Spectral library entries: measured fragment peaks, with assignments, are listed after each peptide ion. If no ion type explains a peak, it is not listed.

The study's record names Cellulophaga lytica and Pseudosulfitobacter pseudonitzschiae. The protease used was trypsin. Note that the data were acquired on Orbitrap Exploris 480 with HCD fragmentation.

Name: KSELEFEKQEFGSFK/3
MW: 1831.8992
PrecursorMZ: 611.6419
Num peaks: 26
102.055 73 imm. E
120.081 981 imm. F
129.102 999 y(1)-H2O
130.086 122 y(1)-NH3
147.113 206 y(1)
294.182 103 y(2)
438.236 136 y(4)
485.753 92 y(8)++
570.278 63 b(5)-NH3
585.304 192 y(5)
587.305 110 b(5)
605.637 78 prec-H2O+++
605.967 295 prec-NH3+++
623.811 107 y(10)++
714.347 228 y(6)
734.369 87 b(6)
744.872 98 y(12)++
800.392 59 y(13)-H2O++
809.393 131 y(13)++
825.380 170 y(7)-NH3
842.405 253 y(7)
852.911 439 y(14)++
863.418 134 b(7)
970.506 151 y(8)
1099.538 74 y(9)
1246.619 95 y(10)
Match probability: 0.99

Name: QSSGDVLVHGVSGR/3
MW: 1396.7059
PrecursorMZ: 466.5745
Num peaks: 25
101.071 158 a(1)
110.071 487 imm. H
175.120 151 y(1)
188.104 93 a(2)
198.088 92 b(2)-H2O
216.099 102 b(2)
260.088 131 internal SGD
306.664 826 y(6)++
319.173 88 y(3)
356.197 220 y(7)++
412.741 304 y(8)++
457.171 166 b(5)-H2O
458.156 94 b(5)-NH3
460.572 555 prec-H2O+++
462.275 366 y(9)++
475.262 879 y(5)
519.789 240 y(10)++
548.298 459 y(11)++
556.239 202 b(6)-H2O
591.815 294 y(12)++
612.322 999 y(6)
669.319 281 b(7)-H2O
711.388 394 y(7)
768.393 191 b(8)-H2O
824.478 197 y(8)
Match probability: 0.90

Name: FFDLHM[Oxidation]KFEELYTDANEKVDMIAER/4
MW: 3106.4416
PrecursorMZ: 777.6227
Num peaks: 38
102.055 89 imm. E
110.072 75 imm. H
120.081 999 imm. F
136.076 170 imm. Y
175.119 140 y(1)
267.149 598 a(2)
295.144 179 b(2)
375.200 135 y(3)
410.171 317 b(3)
481.261 125 y(8)++
488.284 126 y(4)
602.802 77 y(10)++
606.283 130 b(9)++
619.327 293 y(5)
638.318 352 y(11)++
660.314 112 b(5)
670.802 180 b(10)++
695.840 176 y(12)++
727.345 216 b(11)++
734.350 629 y(6)
746.360 617 y(13)++
761.619 95 prec-CH4SO++++
761.864 236 prec-CH4SO++++ M+1
808.878 77 b(12)++
809.377 102 b(12)++ M+1
827.892 820 y(14)++
833.419 659 y(7)
862.406 148 y(21)+++
884.433 265 y(15)++
916.914 73 b(14)++
917.437 290 b(7)-H2O
948.953 168 y(16)++
949.463 214 y(16)++ M+1
961.520 190 y(8)
987.465 95 y(24)+++
1013.484 107 y(17)++
1090.565 98 y(9)
1204.600 82 y(10)
Match probability: 0.99